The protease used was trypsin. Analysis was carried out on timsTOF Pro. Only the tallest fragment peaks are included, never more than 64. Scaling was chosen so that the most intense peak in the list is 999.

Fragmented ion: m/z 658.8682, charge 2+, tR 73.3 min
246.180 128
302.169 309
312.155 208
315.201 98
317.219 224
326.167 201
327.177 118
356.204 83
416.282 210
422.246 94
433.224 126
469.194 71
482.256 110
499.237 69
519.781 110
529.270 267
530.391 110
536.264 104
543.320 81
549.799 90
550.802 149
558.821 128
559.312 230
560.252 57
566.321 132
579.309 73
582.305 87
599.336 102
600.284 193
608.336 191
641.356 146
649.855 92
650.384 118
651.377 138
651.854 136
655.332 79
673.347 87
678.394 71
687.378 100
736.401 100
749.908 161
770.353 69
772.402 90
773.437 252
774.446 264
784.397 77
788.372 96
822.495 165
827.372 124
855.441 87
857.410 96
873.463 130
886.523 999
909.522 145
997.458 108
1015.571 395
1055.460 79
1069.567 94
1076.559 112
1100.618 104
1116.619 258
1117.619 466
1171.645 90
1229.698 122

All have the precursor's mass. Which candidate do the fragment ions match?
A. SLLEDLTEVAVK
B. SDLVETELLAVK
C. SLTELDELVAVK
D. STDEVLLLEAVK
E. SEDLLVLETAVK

C.

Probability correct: 0.99
Peak annotations: y(2) at 246.180 | b(3) at 302.169 | y(3) at 317.219 | y(4) at 416.282 | y(10)-H2O++ at 549.799 | y(10)++ at 558.821 | precursor-H2O++ at 649.855 | b(7)-H2O at 770.353 | y(7) at 773.437 | b(7) at 788.372 | y(8) at 886.523 | y(9) at 1015.571 | y(10) at 1116.619 | y(11) at 1229.698